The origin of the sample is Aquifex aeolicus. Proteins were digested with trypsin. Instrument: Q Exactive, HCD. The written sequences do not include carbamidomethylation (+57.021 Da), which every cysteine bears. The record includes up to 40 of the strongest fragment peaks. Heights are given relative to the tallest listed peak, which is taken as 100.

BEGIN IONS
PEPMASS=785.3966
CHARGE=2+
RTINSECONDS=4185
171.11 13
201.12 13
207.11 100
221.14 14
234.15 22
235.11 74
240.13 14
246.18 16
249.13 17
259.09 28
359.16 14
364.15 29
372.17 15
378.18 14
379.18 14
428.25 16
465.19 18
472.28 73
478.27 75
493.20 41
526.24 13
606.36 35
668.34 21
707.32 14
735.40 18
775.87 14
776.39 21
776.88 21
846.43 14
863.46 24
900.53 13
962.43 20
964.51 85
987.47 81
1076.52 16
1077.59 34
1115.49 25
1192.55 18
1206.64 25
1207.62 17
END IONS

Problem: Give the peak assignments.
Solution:
a2: 207.11
y8: 964.51
y4: 478.27
b2: 235.11
b4: 493.20
y5: 606.36
y9: 1077.59
b3: 364.15
int EE: 259.09
y10: 1206.64
y7: 863.46
y2: 234.15
p-H2O++: 776.39
p-NH3++: 776.88
y11++: 668.34
y6: 735.40
y7-NH3: 846.43
b6: 707.32
int TQE: 359.16

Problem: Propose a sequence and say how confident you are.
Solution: AYEELTQEKPFSK
Est. probability: 99%
Also possible: none found

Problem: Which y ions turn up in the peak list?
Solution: y2, y4, y5, y6, y7, y8, y9, y10 and y11.